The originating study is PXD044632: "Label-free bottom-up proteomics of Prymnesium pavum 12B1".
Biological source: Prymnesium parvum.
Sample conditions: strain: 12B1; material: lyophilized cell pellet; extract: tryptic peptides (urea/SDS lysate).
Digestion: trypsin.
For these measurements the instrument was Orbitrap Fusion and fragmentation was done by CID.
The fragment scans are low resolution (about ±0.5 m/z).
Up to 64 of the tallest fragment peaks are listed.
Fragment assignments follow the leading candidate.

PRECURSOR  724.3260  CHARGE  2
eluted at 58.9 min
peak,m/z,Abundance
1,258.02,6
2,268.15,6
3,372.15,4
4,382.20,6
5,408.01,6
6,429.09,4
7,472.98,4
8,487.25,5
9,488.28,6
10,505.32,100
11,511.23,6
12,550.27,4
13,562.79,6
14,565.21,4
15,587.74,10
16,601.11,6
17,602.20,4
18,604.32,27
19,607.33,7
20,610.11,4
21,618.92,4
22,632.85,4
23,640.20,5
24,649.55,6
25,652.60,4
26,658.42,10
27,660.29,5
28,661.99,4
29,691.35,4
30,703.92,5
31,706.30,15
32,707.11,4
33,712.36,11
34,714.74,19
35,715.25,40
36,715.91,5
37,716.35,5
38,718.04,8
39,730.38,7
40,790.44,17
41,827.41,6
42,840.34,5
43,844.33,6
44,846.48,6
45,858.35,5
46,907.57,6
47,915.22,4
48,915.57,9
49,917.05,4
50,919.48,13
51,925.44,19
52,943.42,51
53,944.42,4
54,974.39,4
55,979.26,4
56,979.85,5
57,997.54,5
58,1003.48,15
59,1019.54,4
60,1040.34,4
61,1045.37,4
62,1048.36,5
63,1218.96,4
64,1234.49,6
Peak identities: 505.32: y4 | 943.42: b8 | 715.25: precursor-H2O²⁺ | 604.32: y5 | 925.44: b8-H2O | 790.44: y6 | 919.48: y7 | 658.42: b6 | 1234.49: y10 | 511.23: b5-H2O | 488.28: y4-NH3 | 382.20: b4-H2O | 844.33: b7 | 827.41: b7-NH3 | 640.20: b6-H2O | 487.25: y4-H2O | 944.42: b8+i | 372.15: a4
What it could be:
1) [Formyl]-GKGEEEWVPC[Carbamidomethyl]TK (0.85)
2) anything else (0.15)
Modifications: formylation on the N-terminus and carbamidomethylation on C10
Elemental formula: C62H94N16O22S
Theoretical neutral mass: 1446.6449 Da
Error: -5.2 ppm
Backbone bonds with an ion: 5 of 11
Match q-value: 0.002
Protein match: Small ribosomal subunit protein uS5 (AB1Y20_004069, A0AB34J8R8)
Observed mass: 1446.637 Da
Order taken from the database: G1-K2, G3-E5, P9-K12